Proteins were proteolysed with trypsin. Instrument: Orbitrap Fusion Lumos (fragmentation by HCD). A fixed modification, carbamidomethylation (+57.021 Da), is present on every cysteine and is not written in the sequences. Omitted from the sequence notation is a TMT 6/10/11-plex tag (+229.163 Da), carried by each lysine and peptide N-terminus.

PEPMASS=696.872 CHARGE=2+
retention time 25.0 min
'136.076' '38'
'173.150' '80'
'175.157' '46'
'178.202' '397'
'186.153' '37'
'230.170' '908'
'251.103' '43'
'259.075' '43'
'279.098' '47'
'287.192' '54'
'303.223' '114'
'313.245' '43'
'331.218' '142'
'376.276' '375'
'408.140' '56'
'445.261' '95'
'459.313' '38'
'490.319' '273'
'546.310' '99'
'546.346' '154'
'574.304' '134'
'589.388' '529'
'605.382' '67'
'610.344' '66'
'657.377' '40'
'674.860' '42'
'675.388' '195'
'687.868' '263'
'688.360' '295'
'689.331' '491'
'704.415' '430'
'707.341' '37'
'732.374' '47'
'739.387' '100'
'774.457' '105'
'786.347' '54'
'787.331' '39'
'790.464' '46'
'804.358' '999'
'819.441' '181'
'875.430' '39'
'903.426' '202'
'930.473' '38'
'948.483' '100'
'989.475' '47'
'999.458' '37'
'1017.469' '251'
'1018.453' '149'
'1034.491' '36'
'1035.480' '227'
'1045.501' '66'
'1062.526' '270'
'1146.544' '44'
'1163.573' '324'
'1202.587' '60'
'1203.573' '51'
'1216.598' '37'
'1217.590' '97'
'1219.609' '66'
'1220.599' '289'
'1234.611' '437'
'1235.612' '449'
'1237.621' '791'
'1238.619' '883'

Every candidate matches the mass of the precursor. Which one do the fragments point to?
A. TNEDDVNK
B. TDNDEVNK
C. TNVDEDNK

A, that is, TNEDDVNK. Matches (b and y ions) = 14 for A, 8 for B and 8 for C.

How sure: confident
Labelled peaks:
intact tag	230.170
a1	303.223
b1	331.218
y1	376.276
b2	445.261
y2	490.319
a3	546.310
b3	574.304
y3	589.388
precursor-H2O 2+	687.868
precursor-NH3 2+	688.360
b4	689.331
y4	704.415
b5-H2O	786.347
b5-NH3	787.331
b5	804.358
y5	819.441
a6	875.430
b6	903.426
y6-H2O	930.473
y6	948.483
a7	989.475
b7-H2O	999.458
b7	1017.469
y7-NH3	1045.501
y7	1062.526